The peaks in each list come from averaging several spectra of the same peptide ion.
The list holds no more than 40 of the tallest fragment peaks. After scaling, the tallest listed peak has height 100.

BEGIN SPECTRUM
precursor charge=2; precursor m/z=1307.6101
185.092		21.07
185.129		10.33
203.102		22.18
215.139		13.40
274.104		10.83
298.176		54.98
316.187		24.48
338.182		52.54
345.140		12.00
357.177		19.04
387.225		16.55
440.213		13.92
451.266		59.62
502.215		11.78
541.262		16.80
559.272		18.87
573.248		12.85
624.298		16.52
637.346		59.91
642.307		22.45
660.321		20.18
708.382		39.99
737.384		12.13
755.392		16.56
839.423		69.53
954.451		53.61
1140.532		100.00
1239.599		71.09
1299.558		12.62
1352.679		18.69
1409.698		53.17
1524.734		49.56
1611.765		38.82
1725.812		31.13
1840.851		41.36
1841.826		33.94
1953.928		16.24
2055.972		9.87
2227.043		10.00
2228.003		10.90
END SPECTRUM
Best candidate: TTLAGDTLDN(+0.98)SN(+0.98)GIVWDMAWLYR (99%)
Modifications: deamidation on N10 and deamidation on N12
Formula: C116H172N28O39S
Matched intensity: 84%
Cleavages seen: 18 of 22
Protein: MltA-interacting protein (mipA, P0A908)
Location: 126-148
Protein's organism: Escherichia coli
Peak identities: 338.182 (y2), 451.266 (y3), 637.346 (y4), 708.382 (y5), 839.423 (y6), 954.451 (y7), 1140.532 (y8), 1239.599 (y9), 1352.679 (y10), 1409.698 (y11), 1524.734 (y12), 1611.765 (y13), 1841.826 (y15), 2228.003 (y19), 203.102 (b2), 316.187 (b3), 387.225 (b4), 559.272 (b6), 660.321 (b7), 185.092 (b2-18), 298.176 (b3-18), 541.262 (b6-18), 642.307 (b7-18), 755.392 (b8-18), 185.129 (internal LA), 215.139 (internal TL), 274.104 (internal GDT), 345.140 (internal AGDT), 357.177 (internal LAGD)

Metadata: Sample origin: Escherichia coli. The experiment used HCD for fragmentation.